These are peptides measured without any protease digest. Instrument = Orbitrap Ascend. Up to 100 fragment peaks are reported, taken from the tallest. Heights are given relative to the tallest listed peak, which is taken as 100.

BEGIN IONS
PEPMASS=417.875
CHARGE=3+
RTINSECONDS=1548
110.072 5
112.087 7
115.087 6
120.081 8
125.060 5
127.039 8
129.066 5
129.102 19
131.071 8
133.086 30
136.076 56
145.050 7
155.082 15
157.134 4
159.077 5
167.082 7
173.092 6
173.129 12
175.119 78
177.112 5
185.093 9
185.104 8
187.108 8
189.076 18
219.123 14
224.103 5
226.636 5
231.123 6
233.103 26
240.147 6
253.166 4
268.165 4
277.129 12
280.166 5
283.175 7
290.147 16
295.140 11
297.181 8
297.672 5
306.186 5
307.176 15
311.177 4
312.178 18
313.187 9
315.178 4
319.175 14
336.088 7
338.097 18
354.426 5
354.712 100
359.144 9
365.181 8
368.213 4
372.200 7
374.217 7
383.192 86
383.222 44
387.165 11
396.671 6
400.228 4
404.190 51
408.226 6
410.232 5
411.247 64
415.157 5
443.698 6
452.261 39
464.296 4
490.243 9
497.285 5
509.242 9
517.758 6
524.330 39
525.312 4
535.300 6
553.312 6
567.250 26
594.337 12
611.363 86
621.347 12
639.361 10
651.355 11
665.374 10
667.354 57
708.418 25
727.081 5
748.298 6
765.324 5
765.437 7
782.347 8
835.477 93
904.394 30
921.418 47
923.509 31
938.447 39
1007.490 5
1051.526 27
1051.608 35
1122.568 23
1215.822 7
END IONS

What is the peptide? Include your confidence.
EAIRTNYNDR
Match probability: 0.99
Competing matches: n/a

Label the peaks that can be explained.
175.119 is y1; 290.147 is y2; 404.190 is y3; 567.250 is y4; 782.347 is y6; 938.447 is y7; 1051.526 is y8; 1122.568 is y9; 387.165 is y3-NH3; 765.324 is y6-NH3; 921.418 is y7-NH3; 517.758 is y8-NH3++; 452.261 is b4-H2O; 226.636 is b4-H2O++; 553.312 is b5-H2O; 667.354 is b6-H2O; 173.092 is a2; 372.200 is internal-RTN; 112.087 is immonium R-NH3; 136.076 is immonium Y
Probable co-eluting peptide: AGPSIVHR, 2+, precursor 418.74. Ions: 129.066 is b2; 312.178 is y2; 411.247 is y3; 524.330 is y4; 611.363 is y5; 708.418 is y6; 765.437 is y7